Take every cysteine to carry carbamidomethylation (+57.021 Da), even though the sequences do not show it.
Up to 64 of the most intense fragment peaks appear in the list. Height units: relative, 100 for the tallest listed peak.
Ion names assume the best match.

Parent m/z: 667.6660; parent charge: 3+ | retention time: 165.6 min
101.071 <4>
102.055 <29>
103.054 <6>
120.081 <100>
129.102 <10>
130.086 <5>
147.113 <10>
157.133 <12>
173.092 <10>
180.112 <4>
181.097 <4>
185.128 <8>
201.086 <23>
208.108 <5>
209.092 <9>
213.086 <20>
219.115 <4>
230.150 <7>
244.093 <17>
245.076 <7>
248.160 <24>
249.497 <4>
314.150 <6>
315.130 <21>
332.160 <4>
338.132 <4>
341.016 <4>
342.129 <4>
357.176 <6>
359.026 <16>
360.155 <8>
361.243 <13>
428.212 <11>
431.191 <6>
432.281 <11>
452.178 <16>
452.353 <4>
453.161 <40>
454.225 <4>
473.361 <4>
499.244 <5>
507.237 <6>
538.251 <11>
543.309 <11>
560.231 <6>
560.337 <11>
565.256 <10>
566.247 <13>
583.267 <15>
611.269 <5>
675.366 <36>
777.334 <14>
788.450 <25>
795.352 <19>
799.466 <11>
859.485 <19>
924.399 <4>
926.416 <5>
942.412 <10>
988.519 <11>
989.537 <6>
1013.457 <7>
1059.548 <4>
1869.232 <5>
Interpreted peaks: y1 +K at 147.113, y2 +T at 248.160, y3 +L at 361.243, y4 +A at 432.281, y5 +Q at 560.337, y6 +D at 675.366, y7 +I at 788.450, y8 +A at 859.485, y9 +E at 988.519, b5 at 583.267, b7 +PD at 795.352, b8 +F at 942.412, b9 +A at 1013.457, y1-H2O at 129.102, y1-NH3 at 130.086, y2-H2O at 230.150, y5-NH3 at 543.309, b2-H2O at 208.108, b2-NH3 at 209.092, b3-NH3 at 338.132, b4-H2O at 452.178, b4-NH3 at 453.161, b5-H2O at 565.256, b5-NH3 at 566.247, b7-H2O at 777.334, b8-H2O at 924.399, a1 at 101.071, internal AI-CO at 157.133, internal AE-CO at 173.092, internal AI at 185.128, internal AE at 201.086, internal PD at 213.086, internal DQ at 244.093, internal ED at 245.076, internal DQA at 315.130, internal PED at 342.129, internal IDQ at 357.176, internal PDF at 360.155, internal AIDQ at 428.212, internal PDFA at 431.191, internal PDFAE at 560.231, imm E at 102.055, imm F at 120.081
First choice: QPEDIPDFAEAIDQALTK (firm)
Modifications: none | Formula: C88H137N21O32 | Mass error: +1.2 ppm | Cleavages seen: 12 of 17 | Precursor neutral mass: 1999.976 Da

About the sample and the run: The protein sample was treated with trypsin for digestion. The instrument in this experiment was Q Exactive; ions were fragmented by HCD.